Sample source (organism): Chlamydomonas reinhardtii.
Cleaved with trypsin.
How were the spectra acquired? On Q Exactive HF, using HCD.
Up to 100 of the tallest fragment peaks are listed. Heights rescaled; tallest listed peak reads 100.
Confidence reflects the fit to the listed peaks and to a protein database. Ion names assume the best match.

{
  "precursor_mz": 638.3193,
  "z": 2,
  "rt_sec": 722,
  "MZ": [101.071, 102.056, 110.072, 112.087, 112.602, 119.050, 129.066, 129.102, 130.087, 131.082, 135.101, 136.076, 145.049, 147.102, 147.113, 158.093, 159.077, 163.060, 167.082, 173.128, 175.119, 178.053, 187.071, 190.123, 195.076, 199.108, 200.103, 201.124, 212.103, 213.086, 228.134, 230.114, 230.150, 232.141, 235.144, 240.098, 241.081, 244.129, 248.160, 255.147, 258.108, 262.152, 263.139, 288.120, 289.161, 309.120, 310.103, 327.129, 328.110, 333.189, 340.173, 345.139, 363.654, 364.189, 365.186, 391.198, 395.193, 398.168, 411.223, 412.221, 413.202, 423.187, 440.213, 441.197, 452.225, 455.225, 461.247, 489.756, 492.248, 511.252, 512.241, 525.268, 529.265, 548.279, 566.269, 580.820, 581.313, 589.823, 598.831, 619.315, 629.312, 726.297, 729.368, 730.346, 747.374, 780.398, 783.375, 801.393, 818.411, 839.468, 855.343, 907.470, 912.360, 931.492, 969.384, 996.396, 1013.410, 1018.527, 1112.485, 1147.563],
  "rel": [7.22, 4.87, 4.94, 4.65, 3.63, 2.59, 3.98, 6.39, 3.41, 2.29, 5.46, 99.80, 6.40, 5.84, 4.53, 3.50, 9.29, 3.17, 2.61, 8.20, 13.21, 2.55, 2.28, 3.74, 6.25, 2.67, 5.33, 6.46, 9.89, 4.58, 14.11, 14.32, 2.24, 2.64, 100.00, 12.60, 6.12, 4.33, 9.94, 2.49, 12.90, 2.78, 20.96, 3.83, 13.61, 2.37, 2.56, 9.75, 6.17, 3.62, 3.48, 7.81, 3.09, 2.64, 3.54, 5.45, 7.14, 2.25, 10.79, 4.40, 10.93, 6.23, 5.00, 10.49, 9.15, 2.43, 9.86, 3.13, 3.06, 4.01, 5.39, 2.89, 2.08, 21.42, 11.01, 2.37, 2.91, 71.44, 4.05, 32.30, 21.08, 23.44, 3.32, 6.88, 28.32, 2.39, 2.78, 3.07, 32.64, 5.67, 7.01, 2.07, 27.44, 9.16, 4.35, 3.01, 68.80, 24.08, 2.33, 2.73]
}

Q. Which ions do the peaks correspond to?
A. 101.071: a1 | 102.056: imm E | 112.087: imm R-NH3 | 158.093: y1-NH3 | 175.119: y1 | 200.103: int. GAA | 230.114: a2 | 240.098: b2-H2O | 241.081: b2-NH3 | 258.108: b2 | 262.152: y2 | 327.129: b3-H2O | 328.110: b3-NH3 | 333.189: y3 | 345.139: b3 | 365.186: y8-H2O(2+) | 440.213: b4-H2O | 441.197: b4-NH3 | 461.247: y5 | 511.252: b5-H2O | 529.265: b5 | 548.279: y6 | 619.315: y7 | 629.312: p-H2O(2+) | 729.368: y8-H2O | 730.346: y8-NH3 | 747.374: y8 | 801.393: y9-NH3 | 818.411: y9 | 931.492: y10 | 1018.527: y11 | 1147.563: y12

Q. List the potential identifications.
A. QESLAQASGAASR
Estimated confidence: 0.99
Probable co-eluting peptide: YVTGEC[Carbamidomethyl]NYGGR/2 at m/z 638.28, with 232.141: y2 | 263.139: b2 | 289.161: y3 | 364.189: b3 | 452.225: y4 | 566.269: y5 | 726.297: y6 | 855.343: y7 | 912.360: y8 | 1013.410: y9 | 1112.485: y10